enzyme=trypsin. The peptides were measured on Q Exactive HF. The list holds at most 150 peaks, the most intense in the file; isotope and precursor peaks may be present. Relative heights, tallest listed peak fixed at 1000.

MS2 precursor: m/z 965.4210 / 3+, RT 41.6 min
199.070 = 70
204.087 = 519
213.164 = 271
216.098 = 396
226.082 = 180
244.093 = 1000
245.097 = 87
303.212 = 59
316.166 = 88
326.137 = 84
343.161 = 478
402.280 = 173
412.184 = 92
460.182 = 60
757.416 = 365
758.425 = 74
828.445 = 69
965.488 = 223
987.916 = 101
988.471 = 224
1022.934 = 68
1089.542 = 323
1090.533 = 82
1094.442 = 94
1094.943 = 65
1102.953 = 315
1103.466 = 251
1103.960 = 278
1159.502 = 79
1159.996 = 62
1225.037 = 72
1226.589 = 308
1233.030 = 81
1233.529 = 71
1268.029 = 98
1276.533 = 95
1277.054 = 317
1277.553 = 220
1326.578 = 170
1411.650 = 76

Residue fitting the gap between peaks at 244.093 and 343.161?
Gap of 99.068 observed, consistent with residue mass 99.068 for valine (V).

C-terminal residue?
Lysine (K)

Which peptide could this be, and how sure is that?
NEVSFIC(cam)AC(cam)QC(cam)NGQHTC(cam)APEEVRK
Confidence: near certain

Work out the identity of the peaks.
303.212 (y2); 402.280 (y3); 757.416 (y6); 828.445 (y7); 988.471 (y8); 1089.542 (y9); 1226.589 (y10); 1411.650 (y12); 1022.934 (y17^2); 1102.953 (y18^2); 1159.502 (y19^2); 1233.030 (y20^2); 1276.533 (y21^2); 244.093 (b2); 343.161 (b3); 1094.442 (y18-NH3^2); 1268.029 (y21-NH3^2); 226.082 (b2-H2O); 326.137 (b3-NH3); 412.184 (b4-H2O); 216.098 (a2); 245.097 (b2 iso1); 758.425 (y6 iso1); 1094.943 (y18-NH3^2 iso1); 1159.996 (y19^2 iso1); 1233.529 (y20^2 iso1)

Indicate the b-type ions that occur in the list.
b2 and b3.